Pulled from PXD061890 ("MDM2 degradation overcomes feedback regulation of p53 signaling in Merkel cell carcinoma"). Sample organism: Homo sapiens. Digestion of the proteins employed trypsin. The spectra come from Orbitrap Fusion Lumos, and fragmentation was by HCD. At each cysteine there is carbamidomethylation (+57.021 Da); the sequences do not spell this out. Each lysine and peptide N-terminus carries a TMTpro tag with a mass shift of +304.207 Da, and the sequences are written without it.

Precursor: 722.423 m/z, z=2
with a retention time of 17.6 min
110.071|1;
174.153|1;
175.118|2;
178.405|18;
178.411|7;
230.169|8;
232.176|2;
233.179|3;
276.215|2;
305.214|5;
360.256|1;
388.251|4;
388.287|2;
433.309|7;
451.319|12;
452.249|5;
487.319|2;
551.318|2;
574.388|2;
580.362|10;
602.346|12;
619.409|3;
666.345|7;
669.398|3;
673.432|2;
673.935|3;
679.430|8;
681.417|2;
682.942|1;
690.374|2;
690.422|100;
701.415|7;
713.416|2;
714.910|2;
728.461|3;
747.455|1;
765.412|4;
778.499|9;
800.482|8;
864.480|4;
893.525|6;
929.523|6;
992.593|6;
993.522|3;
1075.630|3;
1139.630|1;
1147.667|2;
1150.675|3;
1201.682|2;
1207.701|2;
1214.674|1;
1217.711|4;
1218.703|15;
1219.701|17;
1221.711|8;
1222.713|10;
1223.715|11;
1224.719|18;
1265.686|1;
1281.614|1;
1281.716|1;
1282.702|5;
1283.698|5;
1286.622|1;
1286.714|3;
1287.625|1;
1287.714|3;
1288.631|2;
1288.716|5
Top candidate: M(ox)VDVVEK
Confidence: almost certain, 99%
Could also be: none found
Modifications: oxidation on M1
Molecular formula: C51[13C]14H112N10[15N]4O19S
Calculated mass: 1442.8300 Da
Backbone bonds with an ion: 6 of 6
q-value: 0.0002
Taxon: Homo sapiens
Neutral mass: 1442.831 Da
Assigned peaks: 690.422 parent-CH4SO++ | 602.346 b3-CH4SO | 451.319 y1 | 580.362 y2 | 778.499 y4 | 679.430 y3 | 800.482 b5-CH4SO | 433.309 y1-H2O | 666.345 b3 | 701.415 b4-CH4SO | 929.523 b6-CH4SO | 992.593 y6 | 893.525 y5 | 305.214 whole tag | 452.249 b1 | 765.412 b4 | 864.480 b5 | 993.522 b6 | 487.319 b2-CH4SO | 713.416 parent-H2O++ | 551.318 b2